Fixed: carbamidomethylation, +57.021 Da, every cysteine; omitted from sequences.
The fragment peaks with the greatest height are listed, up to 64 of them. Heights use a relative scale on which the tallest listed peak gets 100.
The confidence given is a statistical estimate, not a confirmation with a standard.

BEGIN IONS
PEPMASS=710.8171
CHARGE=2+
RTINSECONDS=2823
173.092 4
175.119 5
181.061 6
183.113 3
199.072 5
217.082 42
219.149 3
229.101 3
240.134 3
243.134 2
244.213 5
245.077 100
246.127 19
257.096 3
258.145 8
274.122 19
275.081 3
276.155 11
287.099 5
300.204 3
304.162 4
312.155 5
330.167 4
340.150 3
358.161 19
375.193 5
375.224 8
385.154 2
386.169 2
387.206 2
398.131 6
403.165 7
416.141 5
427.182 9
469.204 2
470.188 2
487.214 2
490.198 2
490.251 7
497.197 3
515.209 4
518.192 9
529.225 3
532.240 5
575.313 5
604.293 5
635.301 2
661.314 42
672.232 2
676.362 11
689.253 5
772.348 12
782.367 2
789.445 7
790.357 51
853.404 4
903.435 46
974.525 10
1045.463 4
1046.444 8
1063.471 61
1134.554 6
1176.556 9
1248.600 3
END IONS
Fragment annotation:
276.155,y2 +EK
375.224,y3 +V
490.251,y4 +D
604.293,y5 +N
661.314,y6 +G
790.357,y7 +E
903.435,y8 +L
1063.471,y9 +C
532.240,y9++
1176.556,y10 +I
245.077,b2 +DE
358.161,b3 +I
518.192,b4 +C
258.145,y2-H2O
772.348,y7-H2O
1045.463,y9-H2O
1046.444,y9-NH3
340.150,b3-H2O
217.082,a2
330.167,a3
490.198,a4
243.134,internal-EI
246.127,internal-IC-CO
274.122,internal-IC
287.099,internal-GND
385.154,internal-EIC-H2O
386.169,internal-GNDV
387.206,internal-ICL
403.165,internal-EIC
416.141,internal-EGND
Candidate sequences:
* DEICLEGNDVEK (99%)
Calculated monoisotopic mass: 1419.6188 Da | Error: +0.6 ppm | Matched intensity: 78% | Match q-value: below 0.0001

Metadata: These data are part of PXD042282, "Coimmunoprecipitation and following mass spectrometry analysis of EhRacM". Sample origin: Entamoeba histolytica HM-1:IMSS. The study asks which proteins bind the Rho small GTPase EhRacM, a negative regulator of macropinocytosis in Entamoeba histolytica. HA-tagged EhRacM and an empty HA vector (mock) were expressed in trophozoites, crosslinked, and immunoprecipitated with anti-HA. Three independent co-IP pairs were analysed by shotgun proteomics. Sample conditions: strain: HM-1:IMSS; material: trophozoites; genotype: empty vector (pEhEx-HA mock); treatment: DSP crosslinking; medium: BIS medium; extract: anti-HA co-immunoprecipitation eluate. Proteins were cut into peptides with trypsin. Analysis was carried out on Orbitrap Fusion Lumos.